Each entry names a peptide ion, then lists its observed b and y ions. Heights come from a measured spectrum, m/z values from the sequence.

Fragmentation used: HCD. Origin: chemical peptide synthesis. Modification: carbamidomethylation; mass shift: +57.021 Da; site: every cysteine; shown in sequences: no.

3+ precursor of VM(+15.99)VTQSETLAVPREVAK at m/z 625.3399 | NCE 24
247.1111/39 = b2+
346.1795/12 = b3+
447.2272/5 = b4+
650.3670/12 = y12++
699.4148/10 = y6+
714.3963/15 = y13++
764.9201/54 = y14++
814.4543/100 = y15++
869.5203/5 = y8+
887.9720/10 = y16++

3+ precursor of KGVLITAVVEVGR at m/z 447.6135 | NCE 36
175.1190/42 = y1+
232.1404/25 = y2+
285.1921/9 = b3+
331.2088/63 = y3+
398.2762/32 = b4+
460.2514/100 = y4+
511.3603/21 = b5+
559.3198/99 = y5+
612.4079/12 = b6+
658.3882/20 = y6+
683.4450/31 = b7+
729.4254/10 = y7+
782.5134/18 = b8+

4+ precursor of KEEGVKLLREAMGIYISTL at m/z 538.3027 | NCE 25
132.1019/72 = y1+
233.1496/60 = y2+
320.1816/11 = y3+
481.2659/4 = b13+++
518.9606/26 = b14+++
573.3151/84 = b15+++
596.3290/3 = y5+
611.0097/27 = b16+++
627.3643/2 = b11++
640.0204/34 = b17+++
673.7029/5 = b18+++
692.8845/3 = b12++
721.3952/8 = b13++
740.4156/4 = y13++
777.9373/52 = b14++
859.4689/100 = b15++
916.0109/11 = b16++
959.5270/3 = b17++

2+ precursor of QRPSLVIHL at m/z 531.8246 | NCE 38
132.1019/5 = y1+
269.1608/77 = y2+
285.1670/16 = b2+
291.6715/2 = b5++
341.2057/5 = b6++
382.2449/6 = y3+
466.2773/4 = b8++
469.2518/2 = b4+
481.3133/2 = y4+
582.3358/42 = b5+
681.4042/100 = b6+
778.4822/4 = y7+
794.4883/99 = b7+
931.5472/2 = b8+

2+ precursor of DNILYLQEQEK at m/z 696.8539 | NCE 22
147.1128/3 = y1+
230.0771/66 = b2+
276.1554/3 = y2+
343.1612/82 = b3+
404.2140/6 = y3+
456.2453/38 = b4+
469.2349/2 = y7++
525.7769/3 = y8++
533.2566/13 = y4+
582.3190/8 = y9++
619.3086/16 = b5+
661.3151/29 = y5+
732.3926/7 = b6+
774.3992/53 = y6+
860.4512/2 = b7+
937.4625/100 = y7+
989.4938/2 = b8+
1050.5466/71 = y8+
1117.5524/1 = b9+
1163.6306/7 = y9+
1246.5950/2 = b10+

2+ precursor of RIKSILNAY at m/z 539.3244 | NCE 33
182.0812/99 = y1+
253.1183/74 = y2+
270.1924/14 = b2+
299.7054/7 = b5++
356.2474/26 = b6++
367.1612/17 = y3+
398.2874/22 = b3+
413.2689/31 = b7++
448.7874/62 = b8++
480.2453/4 = y4+
485.3195/14 = b4+
598.4035/53 = b5+
711.4875/100 = b6+
825.5305/56 = b7+
896.5676/18 = b8+